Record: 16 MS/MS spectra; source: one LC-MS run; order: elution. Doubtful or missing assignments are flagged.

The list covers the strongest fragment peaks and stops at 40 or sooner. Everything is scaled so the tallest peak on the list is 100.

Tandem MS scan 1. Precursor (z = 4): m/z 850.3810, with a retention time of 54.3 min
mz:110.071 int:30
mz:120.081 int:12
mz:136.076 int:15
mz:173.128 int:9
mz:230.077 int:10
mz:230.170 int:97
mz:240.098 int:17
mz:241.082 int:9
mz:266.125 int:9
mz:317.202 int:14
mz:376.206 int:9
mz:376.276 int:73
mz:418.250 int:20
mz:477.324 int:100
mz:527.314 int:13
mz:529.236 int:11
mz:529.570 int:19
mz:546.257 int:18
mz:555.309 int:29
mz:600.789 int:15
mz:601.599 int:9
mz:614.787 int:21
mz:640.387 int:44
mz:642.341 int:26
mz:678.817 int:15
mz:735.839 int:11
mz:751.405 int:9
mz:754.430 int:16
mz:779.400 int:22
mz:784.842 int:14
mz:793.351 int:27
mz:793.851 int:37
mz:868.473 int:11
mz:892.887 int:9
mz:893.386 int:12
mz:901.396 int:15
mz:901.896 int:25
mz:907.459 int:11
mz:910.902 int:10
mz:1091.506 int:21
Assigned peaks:
376.276 y1 +K(tmt)
477.324 y2 +T
640.387 y3 +Y
754.430 y4 +N
868.473 y5 +N
317.202 b1 +(tmt)-S
418.250 b2 +T
555.309 b3 +H
642.341 b4 +S
779.400 b5 +H
907.459 b6 +Q
1091.506 b8-H3PO4
546.257 b8-H3PO4^2
614.787 b9-H3PO4^2
678.817 b10-H3PO4^2
735.839 b11-H3PO4^2
793.351 b12-H3PO4^2
527.314 a3
751.405 a5
230.077 internal ND
266.125 internal HQ
110.071 imm H
120.081 imm F
136.076 imm Y
230.170 cleaved tag
793.851 b12-H3PO4^2 isotope
Best candidate: (tmt)-STHSHQS(ph)DHQNDFSLQQEDNNYTK(tmt) (high, 99%)
Formula: C133[13C]8H211N40[15N]2O54P
Precursor mass error: -1.6 ppm
Share of listed intensity explained: 79%

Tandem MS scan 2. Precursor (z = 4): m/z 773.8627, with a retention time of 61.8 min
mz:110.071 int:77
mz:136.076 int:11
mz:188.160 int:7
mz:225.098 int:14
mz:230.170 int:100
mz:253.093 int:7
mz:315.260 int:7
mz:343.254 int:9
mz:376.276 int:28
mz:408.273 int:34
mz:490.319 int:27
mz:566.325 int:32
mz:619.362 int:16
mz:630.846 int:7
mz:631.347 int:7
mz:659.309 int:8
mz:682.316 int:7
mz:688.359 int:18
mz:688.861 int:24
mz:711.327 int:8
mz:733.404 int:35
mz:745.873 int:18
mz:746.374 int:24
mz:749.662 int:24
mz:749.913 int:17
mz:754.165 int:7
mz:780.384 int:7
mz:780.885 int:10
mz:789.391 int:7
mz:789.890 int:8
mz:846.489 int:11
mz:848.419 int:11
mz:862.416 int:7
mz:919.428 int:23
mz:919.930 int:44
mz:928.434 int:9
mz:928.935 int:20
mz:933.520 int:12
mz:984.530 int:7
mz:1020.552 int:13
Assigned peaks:
376.276 y1 +K(tmt)
490.319 y2 +N
619.362 y3 +E
733.404 y4 +N
846.489 y5 +I
933.520 y6 +S
1020.552 y7 +S
343.254 b1 +(tmt)-I
408.273 b3^2 +K(tmt)D
566.325 b6^2 +SND
630.846 b7^2 +E
688.359 b8^2 +D
745.873 b9^2 +D
780.384 b10-H3PO4^2
919.428 b12-H3PO4^2
315.260 a1
225.098 internal HS
253.093 internal DH
110.071 imm H
136.076 imm Y
230.170 cleaved tag
631.347 b7^2 isotope
688.861 b8^2 isotope
746.374 b9^2 isotope
780.885 b10-H3PO4^2 isotope
919.930 b12-H3PO4^2 isotope
Best candidate: (tmt)-IK(tmt)DSNDEDDS(ph)YDHSSINENK(tmt) (fairly high, 85%) or (tmt)-IK(tmt)DSNDEDDSY(ph)DHSSINENK(tmt) (very low, 10%)
The peaks do not settle the modification site.
Formula: C117[13C]12H202N30[15N]3O52P
Precursor mass error: -0.4 ppm
Share of listed intensity explained: 81%

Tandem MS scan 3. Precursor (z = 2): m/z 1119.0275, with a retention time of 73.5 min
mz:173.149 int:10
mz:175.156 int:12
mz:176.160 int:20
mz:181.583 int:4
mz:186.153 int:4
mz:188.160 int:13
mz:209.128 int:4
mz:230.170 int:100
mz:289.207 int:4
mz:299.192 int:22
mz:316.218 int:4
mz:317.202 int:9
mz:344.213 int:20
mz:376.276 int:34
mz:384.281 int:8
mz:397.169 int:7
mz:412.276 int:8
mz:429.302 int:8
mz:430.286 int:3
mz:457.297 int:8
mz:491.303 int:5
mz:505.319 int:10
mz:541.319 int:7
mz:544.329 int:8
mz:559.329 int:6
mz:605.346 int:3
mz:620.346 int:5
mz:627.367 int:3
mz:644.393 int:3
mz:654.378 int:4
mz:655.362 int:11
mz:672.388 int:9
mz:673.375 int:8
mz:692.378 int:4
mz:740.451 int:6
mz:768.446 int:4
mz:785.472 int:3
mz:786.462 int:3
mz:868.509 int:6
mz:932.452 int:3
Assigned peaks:
376.276 y1 +K(tmt)
491.303 y2 +D
605.346 y3 +N
692.378 y4 +S
317.202 b1 +(tmt)-S
430.286 b2 +I
559.329 b3 +E
673.375 b4 +N
786.462 b5 +I
412.276 b2-H2O
541.319 b3-H2O
655.362 b4-H2O
768.446 b5-H2O
289.207 a1
230.170 cleaved tag
Best candidate: (tmt)-SIENIY(ph)NSNSNSNDK(tmt) (low, 40%) or (tmt)-SIENIYNS(ph)NSNSNDK(tmt) (very low, 25%) or (tmt)-SIENIYNSNS(ph)NSNDK(tmt) (very low, 20%) or (tmt)-S(ph)IENIYNSNSNSNDK(tmt) (very low, 10%)
The peaks do not settle the modification site.

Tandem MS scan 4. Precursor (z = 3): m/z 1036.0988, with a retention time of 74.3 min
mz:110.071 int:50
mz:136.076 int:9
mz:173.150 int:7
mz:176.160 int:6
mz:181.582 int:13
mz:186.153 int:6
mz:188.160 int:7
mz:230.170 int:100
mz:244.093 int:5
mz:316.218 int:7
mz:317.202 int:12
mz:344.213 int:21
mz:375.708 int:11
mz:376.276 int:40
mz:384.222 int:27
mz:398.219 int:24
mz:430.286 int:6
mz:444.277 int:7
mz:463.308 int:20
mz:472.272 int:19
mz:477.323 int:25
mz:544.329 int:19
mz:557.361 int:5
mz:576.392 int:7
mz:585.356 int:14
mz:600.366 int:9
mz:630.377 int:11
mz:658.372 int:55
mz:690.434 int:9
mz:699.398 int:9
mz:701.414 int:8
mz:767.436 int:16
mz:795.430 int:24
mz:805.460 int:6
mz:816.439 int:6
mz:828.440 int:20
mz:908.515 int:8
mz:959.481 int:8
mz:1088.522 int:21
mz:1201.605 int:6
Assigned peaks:
376.276 y1 +K(tmt)
477.323 y2 +T
576.392 y3 +V
690.434 y4 +N
805.460 y5 +D
317.202 b1 +(tmt)-S
430.286 b2 +L
544.329 b3 +N
658.372 b4 +N
795.430 b5 +H
398.219 b5^2
908.515 b6 +I
630.377 a4
767.436 a5
110.071 imm H
136.076 imm Y
230.170 cleaved tag
Best candidate: (tmt)-SLNNHIYC(cam)S(ph)M(ox)SES(ph)EEDDNVTK(tmt) (very low, 20%) or (tmt)-SLNNHIYC(cam)S(ph)M(ox)S(ph)ESEEDDNVTK(tmt) (very low, 15%) or (tmt)-SLNNHIYC(cam)SM(ox)S(ph)ES(ph)EEDDNVTK(tmt) (very low, 15%) or (tmt)-SLNNHIY(ph)C(cam)SM(ox)SES(ph)EEDDNVTK(tmt) (very low, 15%) or something else (very low, 35%)
The peaks do not settle the modification site.

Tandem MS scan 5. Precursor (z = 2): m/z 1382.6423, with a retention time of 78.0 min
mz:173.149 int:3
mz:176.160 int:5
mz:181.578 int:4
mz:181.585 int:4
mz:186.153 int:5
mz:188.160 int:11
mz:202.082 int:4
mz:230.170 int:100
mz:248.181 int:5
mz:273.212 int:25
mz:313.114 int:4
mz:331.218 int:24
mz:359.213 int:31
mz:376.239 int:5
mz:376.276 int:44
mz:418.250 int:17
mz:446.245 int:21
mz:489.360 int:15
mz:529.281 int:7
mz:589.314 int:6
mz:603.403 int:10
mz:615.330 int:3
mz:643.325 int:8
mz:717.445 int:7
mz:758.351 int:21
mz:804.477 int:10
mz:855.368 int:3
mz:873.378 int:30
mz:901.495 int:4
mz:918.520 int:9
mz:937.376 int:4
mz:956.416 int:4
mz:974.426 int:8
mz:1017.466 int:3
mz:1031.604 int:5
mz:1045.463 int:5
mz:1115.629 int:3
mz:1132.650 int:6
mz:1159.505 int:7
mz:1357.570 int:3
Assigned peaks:
376.276 y1 +K(tmt)
489.360 y2 +I
603.403 y3 +N
717.445 y4 +N
804.477 y5 +S
918.520 y6 +N
1031.604 y7 +L
1132.650 y8 +T
359.213 b1 +(tmt)-E
446.245 b2 +S
937.376 b6
901.495 y6-NH3
1115.629 y8-NH3
529.281 b3-CH4SO
643.325 b4-CH4SO
758.351 b5-CH4SO
873.378 b6-CH4SO
974.426 b7-CH4SO
1045.463 b8-CH4SO
1159.505 b9-CH4SO
331.218 a1
418.250 a2
202.082 internal NS
230.170 cleaved tag
Best candidate: (tmt)-ESM(ox)NDDTANS(ph)EITLNSNNIK(tmt) (low, 50%) or (tmt)-ESM(ox)NDDT(ph)ANSEITLNSNNIK(tmt) (low, 45%)
The peaks do not settle the modification site.

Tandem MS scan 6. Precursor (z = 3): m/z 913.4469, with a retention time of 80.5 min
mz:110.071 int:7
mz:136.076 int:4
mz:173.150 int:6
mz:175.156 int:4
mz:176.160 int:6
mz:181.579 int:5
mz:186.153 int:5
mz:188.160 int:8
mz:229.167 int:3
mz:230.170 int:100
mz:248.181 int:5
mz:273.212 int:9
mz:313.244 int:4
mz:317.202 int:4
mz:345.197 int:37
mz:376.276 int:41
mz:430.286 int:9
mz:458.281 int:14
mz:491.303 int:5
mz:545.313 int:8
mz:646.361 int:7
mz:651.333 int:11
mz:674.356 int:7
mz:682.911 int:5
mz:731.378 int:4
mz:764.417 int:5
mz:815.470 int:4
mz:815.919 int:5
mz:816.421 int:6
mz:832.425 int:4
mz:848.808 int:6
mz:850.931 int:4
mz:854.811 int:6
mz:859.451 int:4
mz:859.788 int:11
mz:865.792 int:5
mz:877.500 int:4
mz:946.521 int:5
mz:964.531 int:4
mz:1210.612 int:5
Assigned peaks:
376.276 y1 +K(tmt)
491.303 y2 +D
651.333 y3 +C(cam)
764.417 y4 +I
877.500 y5 +L
345.197 b1 +(tmt)-D
458.281 b2 +I
545.313 b3 +S
674.356 b4 +E
731.378 b5 +G
832.425 b6 +T
946.521 y6-H3PO4
317.202 a1
430.286 a2
646.361 a4
230.170 cleaved tag
Best candidate: (tmt)-DISEGTM(ox)NK(tmt)EDS(ph)LIC(cam)DK(tmt) (fairly high, 95%)
Formula: C102[13C]12H192N24[15N]3O43PS2
Precursor mass error: +1.0 ppm
Share of listed intensity explained: 67%

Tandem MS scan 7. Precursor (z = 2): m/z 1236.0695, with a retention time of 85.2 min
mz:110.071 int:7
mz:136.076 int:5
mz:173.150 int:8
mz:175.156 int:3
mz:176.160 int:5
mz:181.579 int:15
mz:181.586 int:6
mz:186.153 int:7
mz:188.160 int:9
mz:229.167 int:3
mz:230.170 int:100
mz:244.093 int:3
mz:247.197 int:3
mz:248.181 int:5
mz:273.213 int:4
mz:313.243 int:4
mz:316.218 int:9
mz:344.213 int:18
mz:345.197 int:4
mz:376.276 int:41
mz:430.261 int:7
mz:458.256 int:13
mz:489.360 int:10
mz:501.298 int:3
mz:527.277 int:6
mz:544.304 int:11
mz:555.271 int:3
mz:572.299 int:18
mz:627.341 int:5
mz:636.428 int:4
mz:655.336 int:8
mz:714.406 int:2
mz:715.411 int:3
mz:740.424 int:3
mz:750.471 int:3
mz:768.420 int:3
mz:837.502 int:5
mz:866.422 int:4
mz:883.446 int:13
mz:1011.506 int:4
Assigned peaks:
376.276 y1 +K(tmt)
489.360 y2 +I
636.428 y3 +F
750.471 y4 +N
837.502 y5 +S
344.213 b1 +(tmt)-N
458.256 b2 +N
572.299 b3 +N
555.271 b3-NH3
655.336 b4-CH4SO
768.420 b5-CH4SO
883.446 b6-CH4SO
1011.506 b7-CH4SO
316.218 a1
430.261 a2
544.304 a3
136.076 imm Y
230.170 cleaved tag
Best candidate: (tmt)-NNNM(ox)IDQYNS(ph)DSNFIK(tmt) (medium, 65%) or (tmt)-NNNM(ox)IDQY(ph)NSDSNFIK(tmt) (very low, 30%)
The peaks do not settle the modification site.

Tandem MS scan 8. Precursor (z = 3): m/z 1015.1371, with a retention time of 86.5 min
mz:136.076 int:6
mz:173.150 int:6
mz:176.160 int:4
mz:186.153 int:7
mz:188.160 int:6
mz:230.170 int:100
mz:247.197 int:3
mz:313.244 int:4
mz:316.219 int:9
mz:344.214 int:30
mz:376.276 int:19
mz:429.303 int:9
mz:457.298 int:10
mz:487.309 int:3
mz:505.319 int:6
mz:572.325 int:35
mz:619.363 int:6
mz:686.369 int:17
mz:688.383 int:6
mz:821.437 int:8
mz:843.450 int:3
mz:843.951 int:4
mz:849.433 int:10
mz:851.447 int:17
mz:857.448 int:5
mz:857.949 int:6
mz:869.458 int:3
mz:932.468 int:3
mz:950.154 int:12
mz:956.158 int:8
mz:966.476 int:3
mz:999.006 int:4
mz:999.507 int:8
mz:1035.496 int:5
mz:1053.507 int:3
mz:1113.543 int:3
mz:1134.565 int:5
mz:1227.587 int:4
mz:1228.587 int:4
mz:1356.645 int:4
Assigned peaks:
376.276 y1 +K(tmt)
505.319 y2 +E
619.363 y3 +N
344.214 b1 +(tmt)-N
457.298 b2 +L
572.325 b3 +D
686.369 b4 +N
849.433 b5 +Y
1113.543 b7 +TY
1227.587 b8 +N
857.448 b10^2 +EK(tmt)
487.309 y2-H2O
688.383 y4-H3PO4
851.447 y5-H3PO4
966.476 y6-H3PO4
932.468 b6-H2O
999.006 b13-H3PO4^2
316.219 a1
429.303 a2
821.437 a5
136.076 imm Y
230.170 cleaved tag
857.949 b10^2 isotope
999.507 b13-H3PO4^2 isotope
1228.587 b8 isotope
Best candidate: (tmt)-NLDNYTYNEK(tmt)VS(ph)DYS(ph)NEK(tmt) (high, 98%)
Formula: C118[13C]12H200N27[15N]3O49P2
Precursor mass error: +0.8 ppm
Share of listed intensity explained: 80%

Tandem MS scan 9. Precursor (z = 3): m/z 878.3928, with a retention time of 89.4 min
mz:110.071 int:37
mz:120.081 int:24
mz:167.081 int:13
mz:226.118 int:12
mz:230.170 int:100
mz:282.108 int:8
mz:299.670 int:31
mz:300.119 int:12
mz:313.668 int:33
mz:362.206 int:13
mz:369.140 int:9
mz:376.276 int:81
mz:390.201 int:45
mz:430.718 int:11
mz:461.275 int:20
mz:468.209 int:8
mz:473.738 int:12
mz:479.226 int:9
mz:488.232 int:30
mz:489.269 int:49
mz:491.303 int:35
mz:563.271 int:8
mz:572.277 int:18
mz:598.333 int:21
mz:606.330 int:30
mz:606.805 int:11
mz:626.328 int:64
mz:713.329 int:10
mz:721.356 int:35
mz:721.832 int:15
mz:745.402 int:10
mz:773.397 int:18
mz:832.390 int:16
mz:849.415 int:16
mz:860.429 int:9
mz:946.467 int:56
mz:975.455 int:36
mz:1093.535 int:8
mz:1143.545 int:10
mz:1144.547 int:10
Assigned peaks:
376.276 y1 +K(tmt)
491.303 y2 +D
606.330 y3 +D
721.356 y4 +D
849.415 y5 +Q
946.467 y6 +P
473.738 y6^2
1093.535 y7 +F
390.201 b1 +(tmt)-C(cam)
489.269 b2 +V
626.328 b3 +H
313.668 b3^2
773.397 b4 +F
860.429 b5 +S
430.718 b5^2
975.455 b6 +D
488.232 b6^2
832.390 y5-NH3
479.226 b6-H2O^2
1143.545 b8-H3PO4
572.277 b8-H3PO4^2
721.832 b11-H3PO4^2
362.206 a1
461.275 a2
598.333 a3
745.402 a4
226.118 internal PQ
282.108 internal PSD-H2O
300.119 internal PSD
110.071 imm H
120.081 imm F
230.170 cleaved tag
1144.547 b8-H3PO4 isotope
Best candidate: (tmt)-C(cam)VHFSDVS(ph)PSDFPQDDDK(tmt) (high, 98%)
Formula: C105[13C]8H168N25[15N]2O41PS
Precursor mass error: +0.3 ppm
Share of listed intensity explained: 91%

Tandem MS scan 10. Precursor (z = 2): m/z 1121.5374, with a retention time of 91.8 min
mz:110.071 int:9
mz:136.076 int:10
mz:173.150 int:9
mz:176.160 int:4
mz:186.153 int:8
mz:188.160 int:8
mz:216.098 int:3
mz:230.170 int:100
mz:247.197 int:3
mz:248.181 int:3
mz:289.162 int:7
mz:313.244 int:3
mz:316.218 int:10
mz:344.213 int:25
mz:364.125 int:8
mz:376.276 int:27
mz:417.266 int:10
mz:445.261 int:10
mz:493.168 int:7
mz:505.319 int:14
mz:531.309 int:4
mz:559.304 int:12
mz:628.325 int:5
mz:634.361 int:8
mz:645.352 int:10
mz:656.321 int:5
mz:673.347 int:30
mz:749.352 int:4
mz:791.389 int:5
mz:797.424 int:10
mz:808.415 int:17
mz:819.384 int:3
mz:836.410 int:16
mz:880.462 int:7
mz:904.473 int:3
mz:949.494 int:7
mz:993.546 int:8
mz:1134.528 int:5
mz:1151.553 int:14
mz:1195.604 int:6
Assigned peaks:
376.276 y1 +K(tmt)
505.319 y2 +E
634.361 y3 +E
797.424 y4 +Y
344.213 b1 +(tmt)-N
445.261 b2 +T
559.304 b3 +N
673.347 b4 +N
836.410 b5 +Y
949.494 b6 +L
1151.553 b8 +SD
880.462 y5-H3PO4
993.546 y6-H3PO4
1195.604 y8-H3PO4
656.321 b4-NH3
819.384 b5-NH3
1134.528 b8-NH3
316.218 a1
417.266 a2
531.309 a3
645.352 a4
808.415 a5
216.098 internal TN
136.076 imm Y
230.170 cleaved tag
Best candidate: (tmt)-NTNNYLSDIT(ph)YEEK(tmt) (high, 99%)
Formula: C89[13C]8H151N20[15N]2O36P
Precursor mass error: -0.2 ppm
Share of listed intensity explained: 81%

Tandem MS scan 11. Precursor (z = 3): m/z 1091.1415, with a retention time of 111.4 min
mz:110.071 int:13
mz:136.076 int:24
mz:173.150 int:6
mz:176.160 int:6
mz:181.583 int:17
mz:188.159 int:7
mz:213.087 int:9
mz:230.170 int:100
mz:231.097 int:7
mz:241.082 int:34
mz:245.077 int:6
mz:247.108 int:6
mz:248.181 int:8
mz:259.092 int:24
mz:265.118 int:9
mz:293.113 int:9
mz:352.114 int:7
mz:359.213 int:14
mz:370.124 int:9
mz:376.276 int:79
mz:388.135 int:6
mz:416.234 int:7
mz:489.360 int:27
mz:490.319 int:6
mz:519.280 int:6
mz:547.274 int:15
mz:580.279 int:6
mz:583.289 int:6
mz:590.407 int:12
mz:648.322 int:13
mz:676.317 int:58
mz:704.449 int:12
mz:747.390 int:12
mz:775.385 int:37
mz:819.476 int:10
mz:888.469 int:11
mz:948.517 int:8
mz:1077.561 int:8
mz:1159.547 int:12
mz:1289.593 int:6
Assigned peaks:
376.276 y1 +K(tmt)
489.360 y2 +L
590.407 y3 +T
704.449 y4 +N
819.476 y5 +D
948.517 y6 +E
1077.561 y7 +E
359.213 b1 +(tmt)-E
416.234 b2 +G
547.274 b3 +M
676.317 b4 +E
775.385 b5 +V
888.469 b6 +L
1159.547 b9-H3PO4
519.280 a3
648.322 a4
747.390 a5
231.097 internal EE-CO
241.082 internal EE-H2O
245.077 internal DE
259.092 internal EE
265.118 internal EY-CO
293.113 internal EY
370.124 internal EEE-H2O
388.135 internal EEE
136.076 imm Y
230.170 cleaved tag
Best candidate: (tmt)-EGMEVLS(ph)SDEEEEEEYEEDNTLK(tmt) (low, 55%) or (tmt)-EGMEVLSS(ph)DEEEEEEYEEDNTLK(tmt) (low, 40%)
The peaks do not settle the modification site.

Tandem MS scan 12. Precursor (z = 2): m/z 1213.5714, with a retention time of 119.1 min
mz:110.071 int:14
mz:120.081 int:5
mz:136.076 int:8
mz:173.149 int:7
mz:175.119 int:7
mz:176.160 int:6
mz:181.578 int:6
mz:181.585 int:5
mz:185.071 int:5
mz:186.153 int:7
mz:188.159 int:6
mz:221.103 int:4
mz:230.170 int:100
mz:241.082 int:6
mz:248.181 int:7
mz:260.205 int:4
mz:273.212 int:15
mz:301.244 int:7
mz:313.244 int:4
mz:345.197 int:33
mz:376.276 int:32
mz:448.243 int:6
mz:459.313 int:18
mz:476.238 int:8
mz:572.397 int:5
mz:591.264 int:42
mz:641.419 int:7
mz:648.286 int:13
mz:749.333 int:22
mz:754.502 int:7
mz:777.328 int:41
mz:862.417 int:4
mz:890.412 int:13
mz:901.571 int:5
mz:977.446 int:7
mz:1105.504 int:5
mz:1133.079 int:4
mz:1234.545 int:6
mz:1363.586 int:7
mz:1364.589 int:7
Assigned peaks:
376.276 y1 +K(tmt)
345.197 b1 +(tmt)-D
476.238 b2 +M
591.264 b3 +D
648.286 b4 +G
777.328 b5 +E
890.412 b6 +I
977.446 b7 +S
1105.504 b8 +Q
1234.545 b9 +E
1363.586 b10 +E
459.313 y2-CH4SO
572.397 y3-CH4SO
448.243 a2
749.333 a5
862.417 a6
120.081 imm F
230.170 cleaved tag
1364.589 b10 isotope
Best candidate: (tmt)-DMDGEISQEEFLS(ph)IM(ox)K(tmt) (high, 99%)
Formula: C95[13C]8H167N20[15N]2O38PS2
Precursor mass error: +3.4 ppm
Share of listed intensity explained: 72%

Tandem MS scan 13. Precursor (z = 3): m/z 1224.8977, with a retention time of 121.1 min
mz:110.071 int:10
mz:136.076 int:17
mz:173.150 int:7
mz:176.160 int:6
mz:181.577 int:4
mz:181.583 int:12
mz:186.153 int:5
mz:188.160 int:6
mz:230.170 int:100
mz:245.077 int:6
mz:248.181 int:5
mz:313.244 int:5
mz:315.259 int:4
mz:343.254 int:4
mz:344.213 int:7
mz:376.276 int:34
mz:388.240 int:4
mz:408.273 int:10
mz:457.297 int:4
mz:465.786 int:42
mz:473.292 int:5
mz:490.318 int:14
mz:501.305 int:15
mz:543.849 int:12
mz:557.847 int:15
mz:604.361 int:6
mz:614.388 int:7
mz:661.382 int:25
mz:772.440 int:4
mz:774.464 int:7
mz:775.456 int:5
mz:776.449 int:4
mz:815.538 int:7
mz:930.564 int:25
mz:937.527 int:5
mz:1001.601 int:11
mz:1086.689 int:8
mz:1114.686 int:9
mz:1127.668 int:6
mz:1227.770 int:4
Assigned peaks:
376.276 y1 +K(tmt)
490.318 y2 +N
604.361 y3 +N
661.382 y4 +G
774.464 y5 +L
937.527 y6 +Y
343.254 b1 +(tmt)-L
815.538 b3 +K(tmt)D
408.273 b3^2
930.564 b4 +D
465.786 b4^2
1001.601 b5 +A
501.305 b5^2
1114.686 b6 +L
557.847 b6^2
1227.770 b7 +L
614.388 b7^2
473.292 y2-NH3
315.259 a1
1086.689 a6
245.077 internal DE
136.076 imm Y
230.170 cleaved tag
Best candidate: (tmt)-LK(tmt)DDALLYS(ph)NDDEDEDEGC(cam)YLGNNK(tmt) (medium, 70%) or (tmt)-LK(tmt)DDALLY(ph)SNDDEDEDEGC(cam)YLGNNK(tmt) (very low, 25%)
The peaks do not settle the modification site.

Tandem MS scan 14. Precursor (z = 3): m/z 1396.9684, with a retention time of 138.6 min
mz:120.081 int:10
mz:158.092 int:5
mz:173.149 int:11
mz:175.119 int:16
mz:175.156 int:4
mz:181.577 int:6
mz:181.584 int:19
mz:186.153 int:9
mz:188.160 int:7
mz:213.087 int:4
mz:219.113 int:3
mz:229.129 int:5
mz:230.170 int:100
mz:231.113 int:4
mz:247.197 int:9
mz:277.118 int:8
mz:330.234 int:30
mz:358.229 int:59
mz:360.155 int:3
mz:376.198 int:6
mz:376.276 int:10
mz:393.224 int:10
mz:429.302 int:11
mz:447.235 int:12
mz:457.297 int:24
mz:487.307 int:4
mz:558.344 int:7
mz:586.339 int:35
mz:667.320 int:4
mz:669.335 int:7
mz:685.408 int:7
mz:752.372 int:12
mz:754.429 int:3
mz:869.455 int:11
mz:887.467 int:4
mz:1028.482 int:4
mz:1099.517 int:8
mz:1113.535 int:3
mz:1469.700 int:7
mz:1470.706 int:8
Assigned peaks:
175.119 y1 +R
393.224 y3 +FA
669.335 y5 +FE
358.229 b1 +(tmt)-Q
457.297 b2 +V
586.339 b3 +E
685.408 b4 +V
887.467 b6 +SD
158.092 y1-NH3
229.129 y2-NH3
376.198 y3-NH3
752.372 y6-CH4SO
1028.482 y8-CH4SO
1099.517 y9-CH4SO
1469.700 y12-CH4SO
754.429 b5-H2O
869.455 b6-H2O
1113.535 b8-NH3
330.234 a1
429.302 a2
558.344 a3
219.113 internal AF
277.118 internal FE
487.307 internal K(tmt)E
120.081 imm F
230.170 cleaved tag
1470.706 y12-CH4SO isotope
Best candidate: (tmt)-QVEVSDNEEAADK(tmt)EEEVT(ph)DEQLAFEM(ox)FEFAR (medium, 80%) or (tmt)-QVEVS(ph)DNEEAADK(tmt)EEEVTDEQLAFEM(ox)FEFAR (very low, 10%)
The peaks do not settle the modification site.

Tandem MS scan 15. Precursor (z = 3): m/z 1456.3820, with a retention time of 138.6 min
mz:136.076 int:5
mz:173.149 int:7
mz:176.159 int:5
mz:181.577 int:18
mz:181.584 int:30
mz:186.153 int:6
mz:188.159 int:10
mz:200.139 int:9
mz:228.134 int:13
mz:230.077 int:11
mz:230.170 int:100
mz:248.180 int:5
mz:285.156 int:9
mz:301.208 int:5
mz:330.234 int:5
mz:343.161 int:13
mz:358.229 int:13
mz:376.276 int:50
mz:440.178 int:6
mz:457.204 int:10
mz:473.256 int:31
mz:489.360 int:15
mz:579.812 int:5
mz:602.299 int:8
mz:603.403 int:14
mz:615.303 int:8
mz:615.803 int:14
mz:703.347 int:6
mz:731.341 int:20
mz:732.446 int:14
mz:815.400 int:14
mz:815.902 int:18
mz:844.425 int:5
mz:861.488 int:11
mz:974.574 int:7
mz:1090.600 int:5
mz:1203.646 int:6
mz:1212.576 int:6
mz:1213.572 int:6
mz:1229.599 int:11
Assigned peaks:
376.276 y1 +K(tmt)
489.360 y2 +I
603.403 y3 +N
732.446 y4 +E
861.488 y5 +E
974.574 y6 +I
1203.646 y8 +ND
358.229 b1 +(tmt)-Q
473.256 b2 +D
602.299 b3 +E
731.341 b4 +E
844.425 b5 +I
1229.599 b8 +RND
615.303 b8^2
815.400 b12^2
1212.576 b8-NH3
330.234 a1
703.347 a4
200.139 internal IN-CO
228.134 internal IN
230.077 internal ND
285.156 internal NGI
343.161 internal NDI
457.204 internal NIND
230.170 cleaved tag
815.902 b12^2 isotope
1213.572 b8-NH3 isotope
Best candidate: (tmt)-QDEEIRNDIATDSS(ph)TVNGININDININDIEENIK(tmt) (low, 40%) or (tmt)-QDEEIRNDIATDS(ph)STVNGININDININDIEENIK(tmt) (very low, 25%) or (tmt)-QDEEIRNDIATDSST(ph)VNGININDININDIEENIK(tmt) (very low, 25%)
The peaks do not settle the modification site.

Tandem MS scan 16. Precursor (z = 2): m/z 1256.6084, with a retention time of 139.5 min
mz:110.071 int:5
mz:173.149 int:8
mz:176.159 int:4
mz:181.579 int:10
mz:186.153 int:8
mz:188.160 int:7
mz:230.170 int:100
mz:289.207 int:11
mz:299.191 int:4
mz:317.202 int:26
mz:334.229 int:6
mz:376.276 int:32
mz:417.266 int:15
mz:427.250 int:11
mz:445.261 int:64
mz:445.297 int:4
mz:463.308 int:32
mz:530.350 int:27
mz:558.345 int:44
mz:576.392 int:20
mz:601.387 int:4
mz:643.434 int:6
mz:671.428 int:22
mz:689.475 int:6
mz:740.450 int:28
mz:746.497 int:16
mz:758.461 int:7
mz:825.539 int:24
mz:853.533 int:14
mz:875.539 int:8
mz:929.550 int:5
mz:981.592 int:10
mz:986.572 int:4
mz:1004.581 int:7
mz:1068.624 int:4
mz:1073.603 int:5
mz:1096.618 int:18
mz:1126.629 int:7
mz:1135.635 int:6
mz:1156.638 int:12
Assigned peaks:
376.276 y1 +K(tmt)
463.308 y2 +S
576.392 y3 +L
689.475 y4 +L
746.497 y5 +G
875.539 y6 +E
1004.581 y7 +E
317.202 b1 +(tmt)-S
445.261 b2 +Q
558.345 b3 +L
671.428 b4 +L
445.297 y2-H2O
986.572 y7-H2O
1073.603 y8-H3PO4
427.250 b2-H2O
740.450 b5-H3PO4
853.533 b6-H3PO4
981.592 b7-H3PO4
1096.618 b8-H3PO4
289.207 a1
417.266 a2
530.350 a3
643.434 a4
230.170 cleaved tag
Best candidate: (tmt)-SQLLS(ph)IQDM(ox)S(ph)EEGLLSK(tmt) (high, 99%)
Formula: C95[13C]8H178N22[15N]2O41P2S
Precursor mass error: +1.4 ppm
Share of listed intensity explained: 81%

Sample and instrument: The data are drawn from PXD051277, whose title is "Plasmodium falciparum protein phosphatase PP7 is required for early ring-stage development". Species of origin: Plasmodium falciparum 3D7. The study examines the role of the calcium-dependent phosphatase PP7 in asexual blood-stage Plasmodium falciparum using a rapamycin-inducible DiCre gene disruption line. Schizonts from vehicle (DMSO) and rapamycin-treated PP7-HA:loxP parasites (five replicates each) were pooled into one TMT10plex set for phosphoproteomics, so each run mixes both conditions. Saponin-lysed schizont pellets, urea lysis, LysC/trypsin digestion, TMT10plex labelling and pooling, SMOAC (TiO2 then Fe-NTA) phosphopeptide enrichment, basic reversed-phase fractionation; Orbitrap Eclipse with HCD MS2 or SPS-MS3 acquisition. Experimental condition: strain: 3D7 DiCre PP7-HA:loxP; material: schizonts (saponin-lysed parasite pellet); medium: RPMI 1640 with Albumax II in human erythrocytes; extract: SMOAC phosphopeptide enrichment, basic reversed-phase fractionation; tmt channels: vehicle (DMSO) vs rapamycin-induced PP7 disruption, 5 each; fraction: fraction 4. Enzyme: trypsin. Fragmentation was carried out by HCD, with Orbitrap Eclipse as the instrument.